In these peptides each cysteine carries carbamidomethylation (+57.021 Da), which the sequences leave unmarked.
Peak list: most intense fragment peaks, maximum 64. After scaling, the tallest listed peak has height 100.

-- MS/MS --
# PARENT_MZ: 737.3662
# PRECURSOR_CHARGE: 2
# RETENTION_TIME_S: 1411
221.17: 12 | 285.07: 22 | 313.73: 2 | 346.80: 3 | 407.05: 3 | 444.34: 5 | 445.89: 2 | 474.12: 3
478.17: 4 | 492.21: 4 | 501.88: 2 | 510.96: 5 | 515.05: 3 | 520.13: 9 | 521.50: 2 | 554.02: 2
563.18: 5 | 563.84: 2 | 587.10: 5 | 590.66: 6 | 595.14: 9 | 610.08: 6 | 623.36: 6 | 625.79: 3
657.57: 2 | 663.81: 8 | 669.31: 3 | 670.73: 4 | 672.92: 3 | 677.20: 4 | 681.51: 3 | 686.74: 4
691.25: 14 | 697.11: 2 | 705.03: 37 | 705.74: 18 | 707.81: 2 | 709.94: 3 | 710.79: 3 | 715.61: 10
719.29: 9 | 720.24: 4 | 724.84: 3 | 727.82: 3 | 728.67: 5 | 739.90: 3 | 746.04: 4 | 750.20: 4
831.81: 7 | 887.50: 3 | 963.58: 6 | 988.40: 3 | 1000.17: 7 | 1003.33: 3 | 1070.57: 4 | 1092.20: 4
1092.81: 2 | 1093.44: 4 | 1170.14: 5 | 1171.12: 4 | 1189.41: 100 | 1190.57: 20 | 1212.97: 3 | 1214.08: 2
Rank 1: M[Oxidation]HPEVNYIGIER
Confidence: near certain
Modifications: oxidation on M1
Formula: C64H100N18O20S
Cleavages seen: 7 of 11
Protein: tRNA (guanine-N(7)-)-methyltransferase (trmB, A0A2T5IQW2)
Protein positions: 59-70
Species: Trichococcus patagoniensis
Stretches of unproven order: P3-E4, G9-R12
Interpreted peaks:
1189.41  y10+
285.07  b2+
1190.57  y10+ iso1
595.14  y10++
520.13  b9-H2O++
663.81  y11++
1000.17  b8+
610.08  b5+
510.96  b4+
587.10  y5+
750.20  y6+
474.12  y4+

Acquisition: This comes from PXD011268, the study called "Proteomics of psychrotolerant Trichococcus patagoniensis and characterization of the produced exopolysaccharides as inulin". Material from Trichococcus patagoniensis was analysed. The proteins underwent trypsin digestion. Data were collected with CID fragmentation on LTQ Orbitrap. Fragment m/z values are accurate only to about 0.5.